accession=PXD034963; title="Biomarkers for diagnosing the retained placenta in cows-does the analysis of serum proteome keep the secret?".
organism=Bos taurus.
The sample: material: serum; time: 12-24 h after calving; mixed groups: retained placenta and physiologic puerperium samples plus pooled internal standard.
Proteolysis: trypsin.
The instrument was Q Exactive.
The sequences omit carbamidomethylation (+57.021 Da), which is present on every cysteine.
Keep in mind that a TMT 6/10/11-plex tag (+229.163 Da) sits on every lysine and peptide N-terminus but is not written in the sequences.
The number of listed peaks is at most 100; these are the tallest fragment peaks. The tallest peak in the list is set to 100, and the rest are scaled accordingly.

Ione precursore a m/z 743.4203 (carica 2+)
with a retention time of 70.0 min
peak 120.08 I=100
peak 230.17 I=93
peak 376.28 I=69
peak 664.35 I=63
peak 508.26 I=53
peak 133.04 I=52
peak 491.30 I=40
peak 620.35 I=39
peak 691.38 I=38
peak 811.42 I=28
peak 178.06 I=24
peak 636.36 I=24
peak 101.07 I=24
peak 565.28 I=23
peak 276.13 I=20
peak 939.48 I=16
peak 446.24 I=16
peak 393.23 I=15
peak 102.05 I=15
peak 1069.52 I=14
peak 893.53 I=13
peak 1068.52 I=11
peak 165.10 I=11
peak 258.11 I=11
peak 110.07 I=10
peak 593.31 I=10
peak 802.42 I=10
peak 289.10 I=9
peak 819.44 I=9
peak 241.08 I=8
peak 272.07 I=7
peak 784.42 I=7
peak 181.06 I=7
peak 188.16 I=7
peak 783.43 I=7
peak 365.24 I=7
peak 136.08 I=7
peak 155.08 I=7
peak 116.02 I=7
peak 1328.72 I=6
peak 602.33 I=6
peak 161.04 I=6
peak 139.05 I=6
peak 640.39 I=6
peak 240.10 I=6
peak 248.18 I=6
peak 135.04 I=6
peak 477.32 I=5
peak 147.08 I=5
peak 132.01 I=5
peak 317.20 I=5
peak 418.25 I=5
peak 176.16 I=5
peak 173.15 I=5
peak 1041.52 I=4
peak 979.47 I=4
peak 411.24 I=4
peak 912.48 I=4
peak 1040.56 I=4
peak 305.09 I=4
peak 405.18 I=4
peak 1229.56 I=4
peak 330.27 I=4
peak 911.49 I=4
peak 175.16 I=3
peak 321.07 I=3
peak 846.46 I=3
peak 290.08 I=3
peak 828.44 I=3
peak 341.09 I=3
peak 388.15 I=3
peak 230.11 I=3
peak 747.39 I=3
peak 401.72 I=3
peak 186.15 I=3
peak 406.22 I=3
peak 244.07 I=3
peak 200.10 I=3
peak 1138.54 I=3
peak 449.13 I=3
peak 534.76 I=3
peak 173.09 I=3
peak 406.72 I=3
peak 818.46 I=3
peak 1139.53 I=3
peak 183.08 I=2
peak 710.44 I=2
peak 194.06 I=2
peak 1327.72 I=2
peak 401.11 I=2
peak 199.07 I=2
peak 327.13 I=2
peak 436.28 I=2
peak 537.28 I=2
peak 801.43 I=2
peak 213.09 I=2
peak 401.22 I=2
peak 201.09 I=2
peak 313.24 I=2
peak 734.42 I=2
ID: SEFPGVYTK
P(correct): 99%
Not ruled out: n/a
Modifications: only the fixed ones
Molecular formula: C64[13C]8H110N12[15N]2O19
Calculated monoisotopic mass: 1484.8281 Da
Mass error: -1.4 ppm
Share of listed intensity explained: 31%
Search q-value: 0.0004
Source protein: Complement factor I (CFI, A0A3Q1MIF4)
Location: 588-596
Protein's organism: Bos taurus
Neutral mass: 1484.826 Da
Peaks accounted for: 120.08 = imm. F, 230.17 = whole tag, 376.28 = y_1, 446.24 = b_2, 102.05 = imm. E, 893.53 = y_6, 593.31 = b_3, 136.08 = imm. Y, 640.39 = y_3, 477.32 = y_2, 317.20 = b_1, 418.25 = a_2, 846.46 = b_6, 828.44 = b_6-H2O, 747.39 = b_5, 818.46 = a_6, 401.22 = FPGV internal, 734.42 = precursor-H2O++